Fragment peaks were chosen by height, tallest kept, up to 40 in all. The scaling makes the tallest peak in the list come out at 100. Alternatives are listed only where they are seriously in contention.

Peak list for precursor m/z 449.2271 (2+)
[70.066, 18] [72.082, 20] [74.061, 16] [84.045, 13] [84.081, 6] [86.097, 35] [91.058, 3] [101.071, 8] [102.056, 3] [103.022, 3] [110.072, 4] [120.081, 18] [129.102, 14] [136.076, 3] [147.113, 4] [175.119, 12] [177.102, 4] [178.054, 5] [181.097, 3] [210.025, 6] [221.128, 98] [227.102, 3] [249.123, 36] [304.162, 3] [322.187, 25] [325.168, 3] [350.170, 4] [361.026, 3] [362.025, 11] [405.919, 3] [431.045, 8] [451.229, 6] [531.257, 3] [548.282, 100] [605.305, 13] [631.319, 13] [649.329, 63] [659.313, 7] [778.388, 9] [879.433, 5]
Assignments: y1 = 175.119, y2 = 322.187, y3 = 451.229, y4 = 548.282, y5 = 649.329, y5²⁺ = 325.168, b2 = 249.123, b3 = 350.170, y4-NH3 = 531.257, y5-H2O = 631.319, y6-H2O = 778.388, a1 = 74.061, a2 = 221.128, int(PE) = 227.102, P immonium = 70.066, E-H2O immonium = 84.045, E immonium = 102.056, F immonium = 120.081
Peptide: TFTPEFR (99%)
Modifications: none | Chemical formula: C42H60N10O12 | Calculated monoisotopic mass: 896.4392 Da | Matched intensity: 72% | Backbone bonds with an ion: 5 of 6

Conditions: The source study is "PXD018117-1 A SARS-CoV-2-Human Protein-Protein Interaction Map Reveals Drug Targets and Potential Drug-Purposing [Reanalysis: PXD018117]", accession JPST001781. Enzyme used for proteolysis: trypsin. Instrument of acquisition: Q Exactive Plus.